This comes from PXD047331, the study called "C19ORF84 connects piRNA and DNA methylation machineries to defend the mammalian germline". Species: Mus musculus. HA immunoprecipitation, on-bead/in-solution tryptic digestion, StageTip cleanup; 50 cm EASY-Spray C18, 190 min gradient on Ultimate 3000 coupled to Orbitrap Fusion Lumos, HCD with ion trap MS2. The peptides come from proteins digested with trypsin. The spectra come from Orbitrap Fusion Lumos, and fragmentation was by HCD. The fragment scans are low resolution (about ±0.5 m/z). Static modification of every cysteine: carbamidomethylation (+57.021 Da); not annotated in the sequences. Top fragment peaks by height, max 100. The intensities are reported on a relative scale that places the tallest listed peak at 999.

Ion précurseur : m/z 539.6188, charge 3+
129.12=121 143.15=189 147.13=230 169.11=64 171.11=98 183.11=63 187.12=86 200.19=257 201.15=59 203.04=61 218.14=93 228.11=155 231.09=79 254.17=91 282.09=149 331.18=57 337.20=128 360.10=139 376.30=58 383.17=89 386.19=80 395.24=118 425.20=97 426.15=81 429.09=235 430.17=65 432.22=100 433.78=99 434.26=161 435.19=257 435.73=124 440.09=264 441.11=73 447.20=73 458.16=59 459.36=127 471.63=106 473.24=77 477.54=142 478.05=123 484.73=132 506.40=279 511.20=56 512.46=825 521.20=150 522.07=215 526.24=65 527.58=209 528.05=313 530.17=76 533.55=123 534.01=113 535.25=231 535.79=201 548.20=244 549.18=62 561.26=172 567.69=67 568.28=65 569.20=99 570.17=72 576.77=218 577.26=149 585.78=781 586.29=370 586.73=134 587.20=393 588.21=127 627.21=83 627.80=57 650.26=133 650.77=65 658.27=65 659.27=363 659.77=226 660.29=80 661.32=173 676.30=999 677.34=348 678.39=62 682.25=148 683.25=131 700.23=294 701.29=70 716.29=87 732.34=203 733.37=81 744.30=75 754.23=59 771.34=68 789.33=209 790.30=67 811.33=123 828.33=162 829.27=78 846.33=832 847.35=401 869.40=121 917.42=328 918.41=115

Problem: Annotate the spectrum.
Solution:
- y1, 147.13
- y2, 218.14
- b2, 228.11
- y3, 331.18
- b7++ or y7-H2O++, 386.19
- y7++, 395.24
- y4, 432.22
- b4, 458.16
- y9++, 459.36
- prec-H2O+++, 533.55
- y5, 561.26
- b5-H2O, 569.20
- b5, 587.20
- b5 13C, 588.21
- y6-H2O, 658.27
- y6-NH3, 659.27
- y6, 676.30
- y6 13C, 677.34
- b6-H2O, 682.25
- b6 or b13++, 700.23
- b7, 771.34
- y7, 789.33
- y7 13C, 790.30
- b8, 828.33
- b8 13C, 829.27
- y8, 846.33
- y8 13C, 847.35
- y9, 917.42
- y9 13C, 918.41

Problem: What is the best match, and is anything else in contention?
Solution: NLTEELAGLDETIAK
Estimated probability: 0.99

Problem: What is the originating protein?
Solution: Myosin-3 (Myh3, P13541), residues 978 to 992.

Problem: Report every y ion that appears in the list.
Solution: y1, y2, y3, y4, y5, y6, y7, y8 and y9.